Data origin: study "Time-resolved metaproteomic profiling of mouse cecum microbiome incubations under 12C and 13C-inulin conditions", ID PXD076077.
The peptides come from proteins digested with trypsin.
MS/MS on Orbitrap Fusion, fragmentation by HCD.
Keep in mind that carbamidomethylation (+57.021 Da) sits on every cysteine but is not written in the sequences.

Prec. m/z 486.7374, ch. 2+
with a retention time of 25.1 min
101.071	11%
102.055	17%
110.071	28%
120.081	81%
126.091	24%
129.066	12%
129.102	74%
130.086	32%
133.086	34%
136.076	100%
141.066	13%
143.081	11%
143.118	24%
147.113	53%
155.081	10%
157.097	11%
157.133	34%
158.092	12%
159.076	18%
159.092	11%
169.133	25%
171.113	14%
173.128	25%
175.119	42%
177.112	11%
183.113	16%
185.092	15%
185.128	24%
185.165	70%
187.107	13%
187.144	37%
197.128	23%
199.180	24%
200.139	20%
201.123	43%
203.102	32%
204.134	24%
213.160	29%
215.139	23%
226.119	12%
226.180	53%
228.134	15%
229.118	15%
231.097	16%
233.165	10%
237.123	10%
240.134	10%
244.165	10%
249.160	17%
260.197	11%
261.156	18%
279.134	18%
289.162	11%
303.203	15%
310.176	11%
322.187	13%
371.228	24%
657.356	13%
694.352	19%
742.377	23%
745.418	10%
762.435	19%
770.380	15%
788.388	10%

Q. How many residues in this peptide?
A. Its length is 8 residues.

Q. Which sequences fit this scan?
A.
#1 TEYFEVGK 0.95

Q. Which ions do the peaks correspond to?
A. 147.113 (y1), 204.134 (y2), 303.203 (y3), 742.377 (y6), 231.097 (b2), 129.102 (y1-H2O), 130.086 (y1-NH3), 187.107 (y2-NH3), 203.102 (a2), 102.055 (Imm-E), 120.081 (Imm-F), 136.076 (Imm-Y)

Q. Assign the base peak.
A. That's Imm-Y at m/z 136.076, in other words the immonium ion of tyrosine.

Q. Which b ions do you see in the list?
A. b2.

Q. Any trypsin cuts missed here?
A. Count: 0.

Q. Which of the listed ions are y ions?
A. y1, y2, y3 and y6.